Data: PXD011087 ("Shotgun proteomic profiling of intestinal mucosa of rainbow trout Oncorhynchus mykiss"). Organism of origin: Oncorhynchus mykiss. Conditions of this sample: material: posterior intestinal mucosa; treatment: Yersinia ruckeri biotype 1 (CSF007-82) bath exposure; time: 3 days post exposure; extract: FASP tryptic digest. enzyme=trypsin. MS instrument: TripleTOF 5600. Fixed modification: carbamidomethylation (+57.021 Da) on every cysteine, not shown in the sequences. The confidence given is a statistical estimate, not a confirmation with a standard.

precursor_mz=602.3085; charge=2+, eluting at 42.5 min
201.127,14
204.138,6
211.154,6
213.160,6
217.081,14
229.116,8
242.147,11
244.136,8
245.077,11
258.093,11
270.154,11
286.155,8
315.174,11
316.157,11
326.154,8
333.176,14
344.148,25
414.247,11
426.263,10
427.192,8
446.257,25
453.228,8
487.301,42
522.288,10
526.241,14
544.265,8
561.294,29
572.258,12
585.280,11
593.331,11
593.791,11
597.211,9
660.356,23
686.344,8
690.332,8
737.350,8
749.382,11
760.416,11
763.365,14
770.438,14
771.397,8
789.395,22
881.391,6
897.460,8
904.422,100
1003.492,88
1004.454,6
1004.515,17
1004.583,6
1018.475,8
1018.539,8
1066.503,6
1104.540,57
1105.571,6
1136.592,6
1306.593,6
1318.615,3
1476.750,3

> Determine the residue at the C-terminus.
Lysine [K].

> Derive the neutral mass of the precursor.
The expression (m/z − 1.00728) × 2 evaluates to 1202.602 Da.

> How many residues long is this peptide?
Residue count: 11.

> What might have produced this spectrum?
VTVDEVDLEGK - 0.99

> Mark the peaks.
204.138: y2
217.081: internal-DE-CO
229.116: internal-EV
245.077: internal-DE
333.176: y3
446.257: y4
526.241: b5-H2O
544.265: b5
561.294: y5
593.791: prec-NH3^2
660.356: y6
771.397: y7-H2O
789.395: y7
904.422: y8
1003.492: y9
1104.540: y10

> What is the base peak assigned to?
m/z 904.422 is labelled y8, which refers to the last 8 residues (DEVDLEGK), charge 1+.

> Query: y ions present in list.
y2, y3, y4, y5, y6, y7, y8, y9 and y10.

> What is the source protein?
Lamin A/C (LOC110487461, A0A8C7LHM6), residues 479 to 489 (other genes whose proteins hold it: 3).

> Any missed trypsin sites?
No site was missed.